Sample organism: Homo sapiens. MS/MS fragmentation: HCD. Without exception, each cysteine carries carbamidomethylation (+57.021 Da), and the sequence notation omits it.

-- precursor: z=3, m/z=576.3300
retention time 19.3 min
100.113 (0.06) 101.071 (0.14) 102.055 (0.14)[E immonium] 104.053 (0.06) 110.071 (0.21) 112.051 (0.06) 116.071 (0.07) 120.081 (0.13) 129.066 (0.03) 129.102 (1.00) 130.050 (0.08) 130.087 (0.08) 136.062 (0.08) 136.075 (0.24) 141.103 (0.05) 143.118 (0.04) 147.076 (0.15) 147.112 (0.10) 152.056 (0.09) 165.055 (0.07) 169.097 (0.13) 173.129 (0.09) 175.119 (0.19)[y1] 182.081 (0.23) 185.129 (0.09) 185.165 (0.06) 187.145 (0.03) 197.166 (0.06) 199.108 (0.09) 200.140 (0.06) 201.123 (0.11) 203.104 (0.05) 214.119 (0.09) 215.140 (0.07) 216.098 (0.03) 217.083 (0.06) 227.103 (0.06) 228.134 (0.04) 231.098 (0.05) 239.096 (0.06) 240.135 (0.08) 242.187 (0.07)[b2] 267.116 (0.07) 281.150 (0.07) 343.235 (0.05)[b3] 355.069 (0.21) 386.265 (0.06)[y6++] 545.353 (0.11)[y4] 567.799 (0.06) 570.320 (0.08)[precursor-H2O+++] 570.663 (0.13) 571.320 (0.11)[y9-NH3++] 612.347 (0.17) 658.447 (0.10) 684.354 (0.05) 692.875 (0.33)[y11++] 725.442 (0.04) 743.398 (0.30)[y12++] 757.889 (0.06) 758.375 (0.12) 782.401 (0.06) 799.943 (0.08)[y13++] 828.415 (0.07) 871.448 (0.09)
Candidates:
1) KLTPEEEEILNKKR - very strong, 99%
Mods: none
Formula: C75H131N21O25
Theoretical neutral mass: 1725.9625 Da
Mass error: +3.3 ppm
Share of listed intensity explained: 21%
Cleavages seen: 6 of 13
Source protein: Small ribosomal subunit protein eS8 (RPS8, P62241)
Residues: 128-141
Organism: Homo sapiens
Observed mass: 1725.968 Da